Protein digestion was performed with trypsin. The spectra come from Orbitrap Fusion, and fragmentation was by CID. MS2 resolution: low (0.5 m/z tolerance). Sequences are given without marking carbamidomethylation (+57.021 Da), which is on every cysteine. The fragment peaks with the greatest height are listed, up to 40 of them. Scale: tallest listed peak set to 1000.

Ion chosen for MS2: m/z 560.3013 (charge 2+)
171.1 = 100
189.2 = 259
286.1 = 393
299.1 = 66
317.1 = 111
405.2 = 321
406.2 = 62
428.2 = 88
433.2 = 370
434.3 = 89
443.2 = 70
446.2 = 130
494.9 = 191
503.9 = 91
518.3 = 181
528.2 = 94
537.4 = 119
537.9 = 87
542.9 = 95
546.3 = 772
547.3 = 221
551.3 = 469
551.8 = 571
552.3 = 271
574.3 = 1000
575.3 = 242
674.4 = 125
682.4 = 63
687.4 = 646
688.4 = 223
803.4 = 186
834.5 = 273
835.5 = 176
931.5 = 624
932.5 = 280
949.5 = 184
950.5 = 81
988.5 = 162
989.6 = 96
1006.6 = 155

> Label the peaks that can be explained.
574.3 [y5+], 546.3 [b5+], 687.4 [y6+], 931.5 [b8+], 551.8 [p-H2O++], 286.1 [b3+], 433.2 [b4+], 405.2 [a4+], 834.5 [y7+], 189.2 [y2+], 575.3 [y5+ iso1], 688.4 [y6+ iso1], 547.3 [b5+ iso1], 494.9 [b9++ or y9-H2O++], 803.4 [b7+], 949.5 [y8+], 518.3 [a5+], 835.5 [y7+ iso1], 988.5 [b9+], 1006.6 [y9+], 446.2 [y4+], 674.4 [b6+], 317.1 [y3+], 171.1 [b2+], 989.6 [b9+ iso1], 528.2 [b5-H2O+], 503.9 [y9++], 434.3 [b4+ iso1], 428.2 [y4-H2O+], 950.5 [y8+ iso1], 299.1 [y3-H2O+]

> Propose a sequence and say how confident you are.
LGDFLKEQGI - high

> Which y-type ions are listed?
y2, y3, y4, y5, y6, y7, y8 and y9.

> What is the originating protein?
Profilin (AB1Y20_007993, A0AB34IWH8), residues 118 to 127.

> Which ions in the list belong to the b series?
b2, b3, b4, b5, b6, b7, b8 and b9.